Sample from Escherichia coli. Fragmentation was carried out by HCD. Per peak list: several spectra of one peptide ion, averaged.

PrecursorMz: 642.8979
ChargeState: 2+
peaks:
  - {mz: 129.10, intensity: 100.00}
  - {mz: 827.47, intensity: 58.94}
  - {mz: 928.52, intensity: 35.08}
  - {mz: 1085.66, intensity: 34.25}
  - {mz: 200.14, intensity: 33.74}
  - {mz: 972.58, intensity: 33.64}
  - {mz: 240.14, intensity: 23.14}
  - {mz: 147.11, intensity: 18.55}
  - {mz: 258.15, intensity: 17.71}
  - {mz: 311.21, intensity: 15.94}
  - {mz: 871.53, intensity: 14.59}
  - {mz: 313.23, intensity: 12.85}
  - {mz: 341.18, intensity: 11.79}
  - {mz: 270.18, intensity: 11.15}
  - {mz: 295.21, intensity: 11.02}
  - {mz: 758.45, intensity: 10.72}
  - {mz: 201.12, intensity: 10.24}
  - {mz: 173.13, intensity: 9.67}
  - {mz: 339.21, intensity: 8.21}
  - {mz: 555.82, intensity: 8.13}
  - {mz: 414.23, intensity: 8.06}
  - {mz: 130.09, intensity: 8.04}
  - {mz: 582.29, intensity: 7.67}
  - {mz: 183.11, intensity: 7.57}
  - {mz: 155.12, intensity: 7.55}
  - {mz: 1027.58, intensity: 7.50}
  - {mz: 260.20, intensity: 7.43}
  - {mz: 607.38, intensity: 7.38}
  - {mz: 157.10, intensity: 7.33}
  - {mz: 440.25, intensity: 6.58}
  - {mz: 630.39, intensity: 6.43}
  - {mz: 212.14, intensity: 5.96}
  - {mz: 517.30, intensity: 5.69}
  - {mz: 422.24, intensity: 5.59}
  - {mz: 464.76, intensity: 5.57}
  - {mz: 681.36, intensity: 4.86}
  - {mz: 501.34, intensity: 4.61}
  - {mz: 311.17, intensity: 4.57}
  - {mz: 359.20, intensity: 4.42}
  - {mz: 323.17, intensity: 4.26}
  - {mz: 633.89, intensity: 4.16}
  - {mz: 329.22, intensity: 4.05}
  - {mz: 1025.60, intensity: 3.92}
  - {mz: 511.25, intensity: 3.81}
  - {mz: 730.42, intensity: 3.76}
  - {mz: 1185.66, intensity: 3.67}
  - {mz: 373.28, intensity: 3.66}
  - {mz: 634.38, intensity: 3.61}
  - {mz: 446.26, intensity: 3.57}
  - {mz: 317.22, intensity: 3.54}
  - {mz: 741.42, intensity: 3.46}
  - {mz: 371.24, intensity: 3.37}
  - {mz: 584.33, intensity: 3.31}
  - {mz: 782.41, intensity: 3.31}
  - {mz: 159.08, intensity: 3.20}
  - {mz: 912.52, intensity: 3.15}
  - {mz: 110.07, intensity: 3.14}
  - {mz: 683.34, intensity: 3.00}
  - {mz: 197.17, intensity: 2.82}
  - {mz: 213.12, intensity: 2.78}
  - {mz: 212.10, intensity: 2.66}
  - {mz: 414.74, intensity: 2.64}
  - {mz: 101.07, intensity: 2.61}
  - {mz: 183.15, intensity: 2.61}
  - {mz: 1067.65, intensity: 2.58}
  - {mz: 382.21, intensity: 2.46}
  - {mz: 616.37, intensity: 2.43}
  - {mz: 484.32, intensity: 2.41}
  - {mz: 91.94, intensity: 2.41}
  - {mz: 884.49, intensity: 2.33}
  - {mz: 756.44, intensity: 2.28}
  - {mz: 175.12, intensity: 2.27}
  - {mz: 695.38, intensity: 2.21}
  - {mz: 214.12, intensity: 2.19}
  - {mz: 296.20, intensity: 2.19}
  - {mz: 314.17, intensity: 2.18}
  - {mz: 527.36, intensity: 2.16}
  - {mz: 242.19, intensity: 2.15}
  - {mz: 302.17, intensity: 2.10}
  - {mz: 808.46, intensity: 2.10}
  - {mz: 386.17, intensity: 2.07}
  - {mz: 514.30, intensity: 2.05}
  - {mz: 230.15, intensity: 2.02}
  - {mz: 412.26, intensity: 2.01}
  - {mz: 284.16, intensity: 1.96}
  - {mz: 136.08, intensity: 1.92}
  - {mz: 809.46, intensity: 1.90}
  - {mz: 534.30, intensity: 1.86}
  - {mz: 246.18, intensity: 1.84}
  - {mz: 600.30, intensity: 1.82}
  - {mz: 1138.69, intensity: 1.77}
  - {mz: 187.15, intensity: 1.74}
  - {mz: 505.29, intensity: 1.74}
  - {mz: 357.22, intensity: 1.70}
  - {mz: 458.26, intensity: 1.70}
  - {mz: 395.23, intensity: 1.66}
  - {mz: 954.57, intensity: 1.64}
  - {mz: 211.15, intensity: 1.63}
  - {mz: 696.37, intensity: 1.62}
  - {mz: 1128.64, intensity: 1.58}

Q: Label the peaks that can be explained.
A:
147.11: y1 +K
260.20: y2 +L
373.28: y3 +L
501.34: y4 +Q
630.39: y5 +E
758.45: y6 +Q
871.53: y7 +L
972.58: y8 +T
1085.66: y9 +L
607.38: y10²⁺ +K
200.14: b2 +AK
313.23: b3 +L
527.36: b5 +TL
912.52: b8 +QEQ
1025.60: b9 +L
1138.69: b10 +L
129.10: y1-H2O
130.09: y1-NH3
242.19: y2-H2O
484.32: y4-NH3
741.42: y6-NH3
954.57: y8-H2O
1067.65: y9-H2O
183.11: b2-NH3
295.21: b3-H2O
296.20: b3-NH3
633.89: precursor-H2O²⁺
634.38: precursor-NH3²⁺
386.17: int. QEQ
101.07: Imm-Q

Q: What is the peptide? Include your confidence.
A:
1. AKLTLQEQLLK [0.99]

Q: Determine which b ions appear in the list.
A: b2, b3, b5, b8, b9 and b10.

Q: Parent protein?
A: Uncharacterized protein YaiL (yaiL, P51024), residues 2 to 12.

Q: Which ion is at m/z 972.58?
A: The signal at m/z 972.58 is annotated y8: the last 8 residues (TLQEQLLK), charge 1+.